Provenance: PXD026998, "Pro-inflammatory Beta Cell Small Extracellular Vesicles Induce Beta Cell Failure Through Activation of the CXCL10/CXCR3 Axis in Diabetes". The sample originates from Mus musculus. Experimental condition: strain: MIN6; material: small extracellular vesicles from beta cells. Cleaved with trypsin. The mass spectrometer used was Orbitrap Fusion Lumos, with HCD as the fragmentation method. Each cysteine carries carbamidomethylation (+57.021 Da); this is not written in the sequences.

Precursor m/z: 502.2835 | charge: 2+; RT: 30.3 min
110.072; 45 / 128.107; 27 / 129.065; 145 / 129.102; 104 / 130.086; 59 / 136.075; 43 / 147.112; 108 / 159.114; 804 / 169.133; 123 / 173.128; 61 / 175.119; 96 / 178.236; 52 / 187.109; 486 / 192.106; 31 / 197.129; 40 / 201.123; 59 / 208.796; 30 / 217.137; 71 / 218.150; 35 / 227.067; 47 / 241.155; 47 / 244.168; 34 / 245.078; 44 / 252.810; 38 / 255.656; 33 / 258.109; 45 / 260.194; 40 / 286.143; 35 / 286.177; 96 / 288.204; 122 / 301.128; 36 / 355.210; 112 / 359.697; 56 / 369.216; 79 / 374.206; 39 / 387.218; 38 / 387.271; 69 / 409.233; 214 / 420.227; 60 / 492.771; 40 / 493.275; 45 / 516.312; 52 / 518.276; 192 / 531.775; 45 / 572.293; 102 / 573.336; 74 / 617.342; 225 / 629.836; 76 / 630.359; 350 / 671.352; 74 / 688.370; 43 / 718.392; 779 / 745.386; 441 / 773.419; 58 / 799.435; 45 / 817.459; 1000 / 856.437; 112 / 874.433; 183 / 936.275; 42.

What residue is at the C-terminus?
Lysine, K.

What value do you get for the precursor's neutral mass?
The m/z less the proton mass (1.00728), all multiplied by 2, is 1002.552 Da.

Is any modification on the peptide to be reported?
None.

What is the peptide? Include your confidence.
SVVTVYHAK [high]

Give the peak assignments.
y1 (147.11), y2 (218.15), y3 (355.21), y4 (518.28), y5 (617.34), y6 (718.39), y6²⁺ (359.70), y7 (817.46), y7²⁺ (409.23), b2 (187.11), b3 (286.18), b4 (387.22), y1-H2O (129.10), y1-NH3 (130.09), y2-NH3 (201.12), b4-H2O (369.22), b8-H2O²⁺ (420.23), a2 (159.11), parent-H2O²⁺ (493.28), int(YH) (301.13), immonium H (110.07), immonium Y (136.08)

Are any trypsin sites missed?
No missed cleavages.

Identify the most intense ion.
m/z 817.459 is identified as y7, representing the last 7 residues (VTVYHAK), charge 1+.

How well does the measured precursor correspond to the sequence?
The calculated m/z is 502.2822, so the error is +2.6 ppm.